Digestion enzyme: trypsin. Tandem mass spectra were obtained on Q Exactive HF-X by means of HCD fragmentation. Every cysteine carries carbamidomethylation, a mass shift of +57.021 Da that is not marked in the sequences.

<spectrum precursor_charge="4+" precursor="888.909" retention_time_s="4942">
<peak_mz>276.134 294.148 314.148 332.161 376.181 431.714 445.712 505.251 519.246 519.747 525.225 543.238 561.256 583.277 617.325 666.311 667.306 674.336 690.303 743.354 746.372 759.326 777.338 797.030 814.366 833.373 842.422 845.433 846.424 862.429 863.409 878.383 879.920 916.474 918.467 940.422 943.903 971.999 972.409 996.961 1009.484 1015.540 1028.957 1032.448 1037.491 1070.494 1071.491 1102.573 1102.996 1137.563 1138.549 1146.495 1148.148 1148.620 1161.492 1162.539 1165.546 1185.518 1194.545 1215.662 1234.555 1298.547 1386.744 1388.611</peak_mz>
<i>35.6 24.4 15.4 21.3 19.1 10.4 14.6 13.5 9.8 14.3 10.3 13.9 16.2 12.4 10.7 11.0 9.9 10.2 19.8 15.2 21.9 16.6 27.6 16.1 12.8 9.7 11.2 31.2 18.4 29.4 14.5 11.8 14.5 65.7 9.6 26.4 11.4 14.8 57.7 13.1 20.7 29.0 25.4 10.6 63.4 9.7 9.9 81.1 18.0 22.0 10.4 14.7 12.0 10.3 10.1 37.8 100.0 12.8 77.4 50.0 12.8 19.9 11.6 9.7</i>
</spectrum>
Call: FRCP[Oxidation]EALFQPSFLGMESAGIHETCYNSIM[Oxidation]K
Match confidence: highly likely
Competing matches: nothing close
Monoisotopic mass: 3551.5982 Da | Order taken from the database: F1-A6, P10-F12, E16-G19, T23-I28, M29-K30
Annotated peaks: 294.15 is y2, 1032.45 is y8, 1161.49 is y9, 1298.55 is y10, 878.38 is y15^2, 943.90 is y16^2, 972.41 is y17^2, 1028.96 is y18^2, 1194.55 is y21^2, 777.34 is b6, 445.71 is b7^2, 1037.49 is b8, 519.25 is b8^2, 1165.55 is b9, 583.28 is b9^2, 1071.49 is b19^2, 1234.56 is y10-64, 940.42 is y17-64^2, 996.96 is y18-64^2, 1162.54 is y21-64^2, 1185.52 is y21-18^2, 759.33 is b6-18, 666.31 is b11-18^2, 314.15 is int(PSF-18), 332.16 is int(PSF)
Further peaks fit a co-eluting peptide: DSSTGLLSVAVEQIGGDK (2+, m/z 888.46): 376.18 is y4, 617.33 is y6, 674.34 is b7, 746.37 is y7, 845.43 is y8, 916.47 is y9, 1015.54 is y10, 1102.57 is y11, 1215.66 is y12